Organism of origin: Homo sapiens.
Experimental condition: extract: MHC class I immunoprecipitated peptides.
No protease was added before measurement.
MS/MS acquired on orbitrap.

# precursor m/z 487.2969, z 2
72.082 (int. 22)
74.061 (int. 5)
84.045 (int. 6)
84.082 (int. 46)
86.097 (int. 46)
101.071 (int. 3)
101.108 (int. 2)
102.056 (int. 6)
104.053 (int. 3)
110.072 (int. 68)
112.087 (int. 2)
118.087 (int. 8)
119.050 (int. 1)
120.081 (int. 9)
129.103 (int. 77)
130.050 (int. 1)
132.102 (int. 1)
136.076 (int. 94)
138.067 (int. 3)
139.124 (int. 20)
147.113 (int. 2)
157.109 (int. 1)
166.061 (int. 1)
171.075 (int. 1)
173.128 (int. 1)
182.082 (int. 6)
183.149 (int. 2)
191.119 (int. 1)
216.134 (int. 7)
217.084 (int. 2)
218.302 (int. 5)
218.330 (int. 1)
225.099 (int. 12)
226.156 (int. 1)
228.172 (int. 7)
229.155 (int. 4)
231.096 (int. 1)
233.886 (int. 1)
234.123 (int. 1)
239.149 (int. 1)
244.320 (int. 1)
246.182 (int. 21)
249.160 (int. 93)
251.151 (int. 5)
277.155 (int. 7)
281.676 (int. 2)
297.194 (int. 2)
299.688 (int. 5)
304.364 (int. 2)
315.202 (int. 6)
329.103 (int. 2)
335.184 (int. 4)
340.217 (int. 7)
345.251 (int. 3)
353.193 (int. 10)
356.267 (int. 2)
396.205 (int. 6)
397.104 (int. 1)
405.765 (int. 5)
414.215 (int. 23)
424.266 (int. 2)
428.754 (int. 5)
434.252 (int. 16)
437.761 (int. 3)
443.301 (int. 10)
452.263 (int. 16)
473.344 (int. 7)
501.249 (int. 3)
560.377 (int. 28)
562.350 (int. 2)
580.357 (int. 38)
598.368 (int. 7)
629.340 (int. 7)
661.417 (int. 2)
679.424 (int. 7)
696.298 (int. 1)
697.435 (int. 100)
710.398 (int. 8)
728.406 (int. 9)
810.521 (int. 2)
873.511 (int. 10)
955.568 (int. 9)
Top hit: YIHSKVKV [high]
Molecular formula: C46H76N12O11
Mass error: +3.7 ppm
Share of listed intensity explained: 73%
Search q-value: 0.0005
From protein: DNA (cytosine-5)-methyltransferase 1 (DNMT1, P26358)
Protein positions: 827-834
Species: Homo sapiens
Measured neutral mass: 972.579 Da
Peak labels:
y1	118.087
y2	246.182
y3	345.251
y4	473.344
y5	560.377
y6	697.435
y7	810.521
y7(2+)	405.765
b2	277.155
b3	414.215
b4	501.249
b5	629.340
b6	728.406
b7(2+)	428.754
y2-H2O	228.172
y2-NH3	229.155
y6-H2O	679.424
y6-H2O(2+)	340.217
b3-H2O	396.205
b6-H2O	710.398
a2	249.160
internal SK	216.134
internal HS	225.099
internal IH	251.151
internal SKV-H2O	297.194
internal SKV	315.202
internal HSK-H2O	335.184
internal HSK	353.193
internal KVK	356.267
internal SKVK	443.301
internal HSKV	452.263
V immonium	72.082
K-NH3 immonium	84.082
L/I immonium	86.097
K immonium	101.108
H immonium	110.072
Y immonium	136.076